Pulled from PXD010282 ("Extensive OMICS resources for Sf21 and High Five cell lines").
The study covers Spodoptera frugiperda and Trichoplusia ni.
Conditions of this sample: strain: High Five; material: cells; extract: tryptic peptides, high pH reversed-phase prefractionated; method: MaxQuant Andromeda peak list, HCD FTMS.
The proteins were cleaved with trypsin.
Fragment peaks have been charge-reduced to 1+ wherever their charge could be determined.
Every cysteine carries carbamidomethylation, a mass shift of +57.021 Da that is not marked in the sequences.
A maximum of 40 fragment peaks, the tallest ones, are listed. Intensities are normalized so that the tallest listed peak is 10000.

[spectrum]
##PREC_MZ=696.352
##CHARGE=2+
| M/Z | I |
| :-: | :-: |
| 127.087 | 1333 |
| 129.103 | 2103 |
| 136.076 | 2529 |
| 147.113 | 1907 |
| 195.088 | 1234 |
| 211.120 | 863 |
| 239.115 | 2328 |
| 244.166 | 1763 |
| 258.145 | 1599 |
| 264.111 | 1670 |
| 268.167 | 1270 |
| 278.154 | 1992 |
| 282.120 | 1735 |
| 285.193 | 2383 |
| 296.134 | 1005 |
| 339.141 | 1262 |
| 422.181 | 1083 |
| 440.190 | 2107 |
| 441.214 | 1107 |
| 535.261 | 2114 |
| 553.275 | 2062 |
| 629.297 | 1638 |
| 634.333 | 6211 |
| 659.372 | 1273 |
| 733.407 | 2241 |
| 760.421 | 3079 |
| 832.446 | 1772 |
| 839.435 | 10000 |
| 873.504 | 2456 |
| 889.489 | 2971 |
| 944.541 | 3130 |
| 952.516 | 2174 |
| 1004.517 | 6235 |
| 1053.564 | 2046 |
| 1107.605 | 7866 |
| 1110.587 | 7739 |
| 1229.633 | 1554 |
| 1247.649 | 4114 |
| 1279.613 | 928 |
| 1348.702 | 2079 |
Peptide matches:
1. [Carbamyl]-THGTIPLSTYMK, 90%
Modified residues: carbamylation on the N-terminus
Formula: C61H98N16O19S
Theoretical neutral mass: 1390.6915 Da
Share of listed intensity explained: 51%
Backbone bonds with an ion: 9 of 11
Measured neutral mass: 1390.689 Da
Order not fixed by the main ion series: P6-L7, S8-T9
Ions assigned: {"147.113": "y1 +K", "278.154": "y2 +M", "441.214": "y3 +Y", "629.297": "y5 +ST", "839.435": "y7 +PL", "952.516": "y8 +I", "1053.564": "y9 +T", "1110.587": "y10 +G", "1247.649": "y11 +H", "282.120": "b2 +[Carbamyl]-TH", "339.141": "b3 +G", "440.190": "b4 +T", "553.275": "b5 +I", "129.103": "y1-H2O", "1229.633": "y11-H2O", "264.111": "b2-H2O", "422.181": "b4-H2O", "535.261": "b5-H2O", "195.088": "HG internal", "296.134": "HGT internal", "136.076": "imm Y"}